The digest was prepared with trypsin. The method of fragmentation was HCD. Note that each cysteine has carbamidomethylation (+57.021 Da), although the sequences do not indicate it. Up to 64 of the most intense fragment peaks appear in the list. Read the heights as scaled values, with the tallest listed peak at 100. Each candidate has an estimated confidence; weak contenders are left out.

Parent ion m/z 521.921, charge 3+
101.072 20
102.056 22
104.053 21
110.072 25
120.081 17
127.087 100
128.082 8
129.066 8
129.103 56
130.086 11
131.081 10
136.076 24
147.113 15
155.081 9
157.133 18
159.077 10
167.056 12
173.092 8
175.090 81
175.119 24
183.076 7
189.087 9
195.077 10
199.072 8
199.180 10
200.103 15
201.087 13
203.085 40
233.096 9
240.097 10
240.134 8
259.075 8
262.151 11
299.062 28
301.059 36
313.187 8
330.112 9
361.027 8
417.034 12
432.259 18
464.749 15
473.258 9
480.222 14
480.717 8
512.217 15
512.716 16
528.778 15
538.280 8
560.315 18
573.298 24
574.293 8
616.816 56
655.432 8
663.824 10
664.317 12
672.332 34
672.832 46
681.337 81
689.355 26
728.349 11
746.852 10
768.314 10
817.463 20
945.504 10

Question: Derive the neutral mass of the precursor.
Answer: The calculation (m/z − 1.00728) × 3 returns 1562.741 Da.

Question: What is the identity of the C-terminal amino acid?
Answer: R = arginine.

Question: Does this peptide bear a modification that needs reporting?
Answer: No modifications to list.

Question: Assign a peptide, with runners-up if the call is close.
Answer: {"AMESAEQKEQGLSR": "firm, 99%"}

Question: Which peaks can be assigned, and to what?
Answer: 101.072 = imm Q, 102.056 = imm E, 104.053 = imm M, 131.081 = SA-CO internal, 159.077 = SA internal, 173.092 = AE-CO internal, 175.090 = a2, 175.119 = y1, 183.076 = AE-H2O internal, 201.087 = AE internal, 203.085 = b2, 262.151 = y2, 432.259 = y4, 464.749 = y8-NH3++, 473.258 = y8++, 528.778 = y9-H2O++, 560.315 = y5, 573.298 = y10++, 616.816 = y11++, 672.332 = y6-NH3, 672.832 = y12-NH3++, 681.337 = y12++, 689.355 = y6, 746.852 = y13++, 817.463 = y7, 945.504 = y8